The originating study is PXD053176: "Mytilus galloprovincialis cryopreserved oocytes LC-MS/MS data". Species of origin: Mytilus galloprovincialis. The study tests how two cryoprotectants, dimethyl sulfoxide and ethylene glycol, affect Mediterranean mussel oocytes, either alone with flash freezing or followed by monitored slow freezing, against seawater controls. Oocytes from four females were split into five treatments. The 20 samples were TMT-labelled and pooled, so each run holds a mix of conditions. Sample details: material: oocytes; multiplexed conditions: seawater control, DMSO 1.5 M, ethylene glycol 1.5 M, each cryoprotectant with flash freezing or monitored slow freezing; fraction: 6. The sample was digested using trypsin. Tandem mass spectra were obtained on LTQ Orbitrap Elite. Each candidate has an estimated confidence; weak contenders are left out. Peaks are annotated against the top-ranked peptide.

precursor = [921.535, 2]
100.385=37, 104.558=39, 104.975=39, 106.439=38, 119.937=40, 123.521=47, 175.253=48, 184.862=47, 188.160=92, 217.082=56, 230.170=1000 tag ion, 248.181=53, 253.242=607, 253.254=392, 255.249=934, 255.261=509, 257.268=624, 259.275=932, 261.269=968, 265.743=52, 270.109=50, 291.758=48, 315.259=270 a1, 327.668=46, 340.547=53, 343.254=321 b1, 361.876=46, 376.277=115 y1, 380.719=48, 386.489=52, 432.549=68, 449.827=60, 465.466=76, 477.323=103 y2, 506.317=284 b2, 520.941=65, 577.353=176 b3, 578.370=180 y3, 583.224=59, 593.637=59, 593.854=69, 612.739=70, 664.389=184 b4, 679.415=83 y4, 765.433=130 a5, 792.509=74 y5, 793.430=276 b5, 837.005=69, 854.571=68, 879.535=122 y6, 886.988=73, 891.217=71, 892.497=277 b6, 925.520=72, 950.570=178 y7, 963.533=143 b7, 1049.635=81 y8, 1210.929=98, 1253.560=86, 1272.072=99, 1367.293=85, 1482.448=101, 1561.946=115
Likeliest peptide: (+229.16)-LYASEVASLTTTK(+229.16) [99%]
PTMs: a TMT 6/10/11-plex tag on the N-terminus and a TMT 6/10/11-plex tag on K13
Share of listed intensity explained: 35%
Bond coverage: 12 of 12
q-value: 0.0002
Protein: Short/branched chain specific acyl-CoA dehydrogenase, mitochondrial (MGAL_10B006823, A0A8B6DBZ7)
Neutral mass: 1841.055 Da
Order not shown by the fragments: none